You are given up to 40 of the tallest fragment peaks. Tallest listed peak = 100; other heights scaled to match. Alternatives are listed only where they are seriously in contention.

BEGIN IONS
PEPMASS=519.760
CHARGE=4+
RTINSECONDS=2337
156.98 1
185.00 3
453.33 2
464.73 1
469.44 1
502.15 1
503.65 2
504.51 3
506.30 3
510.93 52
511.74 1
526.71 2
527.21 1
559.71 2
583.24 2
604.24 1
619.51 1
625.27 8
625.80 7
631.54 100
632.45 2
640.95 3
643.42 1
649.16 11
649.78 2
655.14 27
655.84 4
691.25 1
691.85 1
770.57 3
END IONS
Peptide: LASQHGTTDLFSTLEHYR
Confidence in the match: 99%
Not ruled out: none
PTMs: none | Calculated mass: 2075.0072 Da | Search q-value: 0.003 | Observed mass: 2075.011 Da | Order taken from the database: S3-H5, G6-T8, D9-F11, S12-R18
Assignments: 185.00 is b2; 453.33 is y7(2+); 503.65 is b10-H2O(2+); 625.27 is y16-H2O(3+); 631.54 is y16(3+); 640.95 is y10(2+); 649.16 is y17-H2O(3+); 655.14 is y17(3+); 770.57 is y13(2+)

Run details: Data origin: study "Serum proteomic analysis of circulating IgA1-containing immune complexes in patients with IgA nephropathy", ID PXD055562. The sample: organism: Homo sapiens; material: blood serum; extract: polymeric IgA1 fraction. Digested with trypsin. Acquired on LTQ Orbitrap Velos. Fragment tolerance: 0.5 m/z.